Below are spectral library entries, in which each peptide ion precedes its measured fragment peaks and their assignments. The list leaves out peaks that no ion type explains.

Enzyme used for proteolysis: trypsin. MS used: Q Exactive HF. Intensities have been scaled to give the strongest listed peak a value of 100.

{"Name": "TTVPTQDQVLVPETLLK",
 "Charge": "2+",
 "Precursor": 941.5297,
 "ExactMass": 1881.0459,
 "mass_to_charge": [129.102,130.086,147.113,185.092,203.103,260.197,284.161,309.157,310.139,327.167,328.148,343.162,441.234,442.190,456.244,474.325,554.321,570.250,669.325,700.424,799.497,912.576,1011.639],
 "h": [17,12,12,30,10,14,13,18,17,15,17,10,19,27,10,15,10,17,22,100,25,25,13],
 "ion": ["y1-18","y1-17","y1","b2-18","b2","y2","b3-18","PTQ-18 internal","PET-18 internal","PTQ internal","PET internal","DQV internal","PETL internal","PTQD internal","DQVL internal","y4","PETLL internal","PTQDQ internal","PTQDQV internal","y6","y7","y8","y9"]}
Reliability: secure